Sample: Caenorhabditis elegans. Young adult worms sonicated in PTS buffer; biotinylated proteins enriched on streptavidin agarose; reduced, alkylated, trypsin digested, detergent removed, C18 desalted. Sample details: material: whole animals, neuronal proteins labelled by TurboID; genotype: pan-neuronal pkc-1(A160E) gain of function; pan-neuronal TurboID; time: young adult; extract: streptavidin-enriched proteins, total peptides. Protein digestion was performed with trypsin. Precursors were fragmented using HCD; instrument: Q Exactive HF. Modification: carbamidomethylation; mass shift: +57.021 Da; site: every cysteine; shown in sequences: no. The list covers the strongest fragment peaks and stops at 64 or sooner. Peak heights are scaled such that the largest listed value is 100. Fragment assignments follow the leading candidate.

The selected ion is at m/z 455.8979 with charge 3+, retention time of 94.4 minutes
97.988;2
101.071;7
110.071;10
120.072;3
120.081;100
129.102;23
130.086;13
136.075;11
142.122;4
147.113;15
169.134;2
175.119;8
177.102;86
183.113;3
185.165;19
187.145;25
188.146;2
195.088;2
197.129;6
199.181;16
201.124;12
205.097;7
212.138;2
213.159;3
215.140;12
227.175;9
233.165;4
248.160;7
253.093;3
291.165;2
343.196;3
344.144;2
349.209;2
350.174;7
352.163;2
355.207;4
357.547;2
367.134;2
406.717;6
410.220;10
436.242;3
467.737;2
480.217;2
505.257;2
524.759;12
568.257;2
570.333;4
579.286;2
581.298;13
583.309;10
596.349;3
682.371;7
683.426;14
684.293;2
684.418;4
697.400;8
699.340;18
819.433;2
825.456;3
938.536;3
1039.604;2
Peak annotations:
* 147.113 = y1 +K
* 248.160 = y2 +T
* 349.209 = y3 +T
* 436.242 = y4 +S
* 583.309 = y5 +F
* 682.371 = y6 +V
* 819.433 = y7 +H
* 410.220 = y7²⁺
* 467.737 = y8²⁺ +D
* 524.759 = y9²⁺ +N
* 350.174 = y9³⁺
* 581.298 = y10²⁺ +L
* 205.097 = b2 +GF
* 129.102 = y1-H2O
* 130.086 = y1-NH3
* 177.102 = a2
* 253.093 = internal DH
* 352.163 = internal DHV
* 367.134 = internal NDH
* 480.217 = internal LNDH
* 110.071 = immonium H
* 120.081 = immonium F
Peptide: GFLNDHVFSTTK, very high
Modified residues: none | Molecular formula: C62H92N16O19 | Theoretical neutral mass: 1364.6725 Da | Mass error: -0.4 ppm | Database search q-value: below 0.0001 | Protein: Ubiquitin carboxyl-terminal hydrolase (usp-4, V6CJY2) | Protein positions: 662-673 | Species: Caenorhabditis elegans | Order not shown by the fragments: G1-F2